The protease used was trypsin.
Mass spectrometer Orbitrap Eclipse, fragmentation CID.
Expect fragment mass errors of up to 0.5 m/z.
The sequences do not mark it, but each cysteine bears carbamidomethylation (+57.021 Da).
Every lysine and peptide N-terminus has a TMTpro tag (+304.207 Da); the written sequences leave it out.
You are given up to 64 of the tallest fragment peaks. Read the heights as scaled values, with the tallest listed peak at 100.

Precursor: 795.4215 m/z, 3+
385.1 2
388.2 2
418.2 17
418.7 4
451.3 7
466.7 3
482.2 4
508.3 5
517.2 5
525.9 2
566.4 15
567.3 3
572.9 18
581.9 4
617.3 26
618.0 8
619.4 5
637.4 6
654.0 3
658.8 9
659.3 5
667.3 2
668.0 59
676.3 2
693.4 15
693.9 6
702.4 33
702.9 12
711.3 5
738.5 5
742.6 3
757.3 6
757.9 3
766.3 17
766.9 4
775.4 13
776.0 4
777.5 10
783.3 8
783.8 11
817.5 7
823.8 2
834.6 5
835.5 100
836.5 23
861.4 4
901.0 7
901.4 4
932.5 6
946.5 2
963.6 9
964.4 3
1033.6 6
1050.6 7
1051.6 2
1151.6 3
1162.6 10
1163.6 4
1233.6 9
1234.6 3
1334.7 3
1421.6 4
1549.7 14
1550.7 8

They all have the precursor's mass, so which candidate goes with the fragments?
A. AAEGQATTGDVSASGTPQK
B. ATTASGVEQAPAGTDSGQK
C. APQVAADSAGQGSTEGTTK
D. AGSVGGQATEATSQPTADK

Answer: D

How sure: very strong
Marked peaks: {"835.5": "y(5)", "668.0": "b(12)²⁺", "702.4": "b(13)-H2O²⁺", "617.3": "b(11)²⁺", "836.5": "y(5) isotope", "572.9": "b(10)-H2O²⁺", "766.3": "b(14)-H2O²⁺", "418.2": "y(5)²⁺", "566.4": "y(2)", "1549.7": "b(14)", "775.4": "b(14)²⁺", "1162.6": "b(10)", "1233.6": "b(11)", "658.8": "b(12)-H2O²⁺", "963.6": "y(6)", "1550.7": "b(14) isotope", "451.3": "y(1)", "1050.6": "y(7)", "901.0": "b(17)-H2O²⁺", "932.5": "b(8)", "637.4": "y(3)", "738.5": "y(4)", "508.3": "b(9)-H2O²⁺", "711.3": "b(13)²⁺", "861.4": "b(7)", "482.2": "y(6)²⁺", "1163.6": "b(10) isotope", "581.9": "b(10)²⁺", "1421.6": "b(13)", "1151.6": "y(8)", "1334.7": "b(12)", "964.4": "y(6) isotope", "567.3": "y(2) isotope", "1234.6": "b(11) isotope", "1051.6": "y(7) isotope", "823.8": "b(15)²⁺", "676.3": "b(5)"}